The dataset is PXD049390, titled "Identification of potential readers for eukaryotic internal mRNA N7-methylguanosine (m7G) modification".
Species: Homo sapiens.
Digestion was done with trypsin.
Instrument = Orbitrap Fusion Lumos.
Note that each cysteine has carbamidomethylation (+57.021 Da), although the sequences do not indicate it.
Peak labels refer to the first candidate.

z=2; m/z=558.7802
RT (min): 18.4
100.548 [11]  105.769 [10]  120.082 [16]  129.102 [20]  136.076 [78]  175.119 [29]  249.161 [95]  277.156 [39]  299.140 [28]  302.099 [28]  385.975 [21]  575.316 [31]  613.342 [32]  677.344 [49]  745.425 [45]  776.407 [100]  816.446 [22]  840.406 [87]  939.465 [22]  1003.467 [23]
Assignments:
175.119	y(1) +R
677.344	y(6)
840.406	y(7) +Y
1003.467	y(8) +Y
277.156	b(2) +IY
613.342	y(6)-CH4SO
776.407	y(7)-CH4SO
939.465	y(8)-CH4SO
249.161	a(2)
136.076	immonium Y
Interpretation: IYYGM(+15.99)NALR
Reliability: 99%
PTMs: oxidation on M5; Share of listed intensity explained: 71%; Order taken from the database: G4-L8